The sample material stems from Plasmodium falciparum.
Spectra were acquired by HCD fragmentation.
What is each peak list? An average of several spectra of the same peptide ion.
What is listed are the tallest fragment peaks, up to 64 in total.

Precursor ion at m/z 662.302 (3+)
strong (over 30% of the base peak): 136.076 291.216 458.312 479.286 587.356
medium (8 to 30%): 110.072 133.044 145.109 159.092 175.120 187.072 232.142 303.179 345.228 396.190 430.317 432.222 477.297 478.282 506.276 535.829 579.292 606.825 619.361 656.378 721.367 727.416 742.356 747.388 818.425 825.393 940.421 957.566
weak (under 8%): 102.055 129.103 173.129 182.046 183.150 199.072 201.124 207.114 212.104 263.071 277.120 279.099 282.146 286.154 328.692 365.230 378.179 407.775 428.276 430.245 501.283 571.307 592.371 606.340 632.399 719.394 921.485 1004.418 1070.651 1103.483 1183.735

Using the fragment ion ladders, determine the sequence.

The precursor has m/z 662.302 and charge 3+, which gives a neutral mass of 1983.884 Da.

y ladder, starting at 19.018 for water plus a proton, read from the C-terminus:
y1 175.120: +156.102 = R
y2 303.179: +128.059 = Q
y3 432.222: +129.043 = E
y4 579.292: +147.070 = F
y5 742.356: +163.064 = Y
y7 1004.418: +262.062 = maybe D + M(+15.99), or M + M; order not shown
Subtracting the last y ion from MH+: 980.47 = a gap, not read here

Stepping through the b ions from the N-terminus, beginning from a proton (1.007):
b1 232.142: +231.135 = S with the terminal +144.10
b2 345.228: +113.086 = L/I
b3 458.312: +113.084 = L/I
b4 587.356: +129.044 = E
b 747.388: +160.032 = maybe C + G; order not shown
b 818.425: +71.037 = A

Joining the ladders at b 818.425 and y 1004.418: 163.06 = Y

Putting the steps together: [iTRAQ4plex]-SLLE[160.032 Da]AY[262.062 Da]YFEQR. This is not a full sequence. Leu and Ile weigh the same, so both are written L.

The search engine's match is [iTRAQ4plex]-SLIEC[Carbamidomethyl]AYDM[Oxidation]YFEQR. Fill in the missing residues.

C[Carbamidomethyl] weighs 160.031, for the gap of 160.032.
DM[Oxidation] weighs 262.062, for the gap of 262.062.
Its calculated mass is 1983.883 Da, and the precursor gives 1983.884.

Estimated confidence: 99%
Marked peaks: y1 +R = 175.120, y2 +Q = 303.179, y3 +E = 432.222, y4 +F = 579.292, y5 +Y = 742.356, y7 +DM[Oxidation] = 1004.418, b1 +[iTRAQ4plex]-S = 232.142, b2 +L = 345.228, b3 +I = 458.312, b4 +E = 587.356, b5 +C[Carbamidomethyl] = 747.388, b6 +A = 818.425, y2-NH3 = 286.154, y6-CH4SO = 825.393, y7-CH4SO = 940.421, y8-CH4SO = 1103.483, a3 = 430.317, a5 = 719.394, DM[Oxidation] internal = 263.071, FE internal = 277.120, YD internal = 279.099, immonium E = 102.055, immonium C(cam) = 133.044, immonium Y = 136.076, tag ion = 145.109